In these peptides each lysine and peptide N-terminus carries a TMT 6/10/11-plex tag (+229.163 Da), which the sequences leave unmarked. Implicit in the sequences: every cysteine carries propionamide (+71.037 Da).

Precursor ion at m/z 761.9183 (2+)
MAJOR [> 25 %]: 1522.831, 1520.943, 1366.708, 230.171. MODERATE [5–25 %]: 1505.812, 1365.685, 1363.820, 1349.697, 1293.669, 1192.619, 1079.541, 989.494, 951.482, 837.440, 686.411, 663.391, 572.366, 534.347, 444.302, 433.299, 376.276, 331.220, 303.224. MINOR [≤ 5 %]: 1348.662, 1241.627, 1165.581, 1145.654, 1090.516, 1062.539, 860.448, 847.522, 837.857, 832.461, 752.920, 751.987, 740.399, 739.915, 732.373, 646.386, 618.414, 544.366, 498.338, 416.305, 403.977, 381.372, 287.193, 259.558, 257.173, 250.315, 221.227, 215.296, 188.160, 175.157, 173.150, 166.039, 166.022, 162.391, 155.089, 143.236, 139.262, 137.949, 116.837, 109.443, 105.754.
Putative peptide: TLQNCETGK, near certain, 99%
PTMs: only the fixed ones; Precursor mass error: -0.4 ppm; Matched intensity: 55%; Measured neutral mass: 1521.822 Da; Order not shown by the fragments: none
What each peak is:
ion	m/z
cleaved tag	230.171
a1	303.224
b1	331.220
y1	376.276
a2	416.305
y2	433.299
b2	444.302
y3	534.347
a3	544.366
b3	572.366
y4	663.391
b4	686.411
precursor-H2O++	752.920
a5	832.461
y5	837.440
b5	860.448
y6	951.482
b6	989.494
y7	1079.541
y8	1192.619
precursor	1522.831

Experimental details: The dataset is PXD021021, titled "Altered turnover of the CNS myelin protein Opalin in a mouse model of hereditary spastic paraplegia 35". Organism of origin: Mus musculus. The study asks how loss of fatty acid 2-hydroxylase (FA2H), the cause of spastic paraplegia 35, changes the protein make-up of central nervous system myelin. Brain myelin from wild-type and FA2H knockout mice aged 6, 13 and 17 months was compared by TMT-labelled quantitative proteomics. Conditions of this sample: material: brain myelin; mixed conditions: wild type and FA2H knockout at 6, 13 and 17 months. Cleavage enzyme: trypsin. The experiment used LTQ Orbitrap Velos as its mass spectrometer. Peaks come from MaxQuant's processed lists, in which most multiply charged fragments are given as 1+.